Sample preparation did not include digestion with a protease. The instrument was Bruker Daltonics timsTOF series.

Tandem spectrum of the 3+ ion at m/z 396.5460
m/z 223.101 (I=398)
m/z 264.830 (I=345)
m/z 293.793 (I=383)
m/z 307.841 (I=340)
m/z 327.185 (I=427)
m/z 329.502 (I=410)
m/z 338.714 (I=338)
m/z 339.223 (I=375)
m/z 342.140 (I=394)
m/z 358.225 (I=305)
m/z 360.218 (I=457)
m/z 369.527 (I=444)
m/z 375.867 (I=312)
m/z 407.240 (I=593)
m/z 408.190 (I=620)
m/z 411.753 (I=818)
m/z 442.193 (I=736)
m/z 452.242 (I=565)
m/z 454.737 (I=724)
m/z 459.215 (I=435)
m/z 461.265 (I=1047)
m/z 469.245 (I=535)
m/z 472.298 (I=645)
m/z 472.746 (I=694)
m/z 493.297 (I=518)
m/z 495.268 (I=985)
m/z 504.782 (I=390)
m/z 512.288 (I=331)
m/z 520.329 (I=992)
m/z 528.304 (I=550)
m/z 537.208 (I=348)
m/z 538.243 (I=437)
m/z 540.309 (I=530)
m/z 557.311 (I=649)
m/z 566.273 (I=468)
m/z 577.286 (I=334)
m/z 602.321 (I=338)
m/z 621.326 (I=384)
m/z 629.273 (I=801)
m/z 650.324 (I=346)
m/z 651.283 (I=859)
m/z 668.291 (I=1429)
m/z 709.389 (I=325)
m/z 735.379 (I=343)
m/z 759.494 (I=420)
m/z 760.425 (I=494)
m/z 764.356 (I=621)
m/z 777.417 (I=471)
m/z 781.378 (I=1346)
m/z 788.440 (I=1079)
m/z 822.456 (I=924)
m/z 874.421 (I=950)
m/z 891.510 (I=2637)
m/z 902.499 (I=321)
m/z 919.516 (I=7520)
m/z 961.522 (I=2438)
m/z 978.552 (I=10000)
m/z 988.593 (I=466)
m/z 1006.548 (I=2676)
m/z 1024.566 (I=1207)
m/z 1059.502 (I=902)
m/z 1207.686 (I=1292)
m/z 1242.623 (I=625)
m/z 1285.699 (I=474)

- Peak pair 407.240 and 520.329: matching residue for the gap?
  Gap: 113.089 | Match: leucine or isoleucine (L/I) | Residue mass: 113.084

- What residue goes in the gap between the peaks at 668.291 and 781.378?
  With a residue mass of 113.084, leucine or isoleucine (L/I) matches the gap of 113.087.

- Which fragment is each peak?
  y5 = 668.291, y6 = 781.378, b3 = 407.240, b4 = 520.329, b5++ = 338.714, b7 = 919.516, b8 = 1006.548, y5-NH3 = 651.283, y6-NH3 = 764.356, b6-NH3 = 788.440, b7-NH3 = 902.499, b8-NH3++ = 495.268, a7 = 891.510, a8 = 978.552

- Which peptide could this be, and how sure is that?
    RIHIRENSY [very strong, 98%]

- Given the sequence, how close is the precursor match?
  Expected m/z 396.5475; deviation -3.8 ppm.

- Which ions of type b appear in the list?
  b3, b4, b5, b7 and b8.

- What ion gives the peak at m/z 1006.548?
  mz=1006.548; ion=b8; description=the first 8 residues (RIHIRENS), charge 1+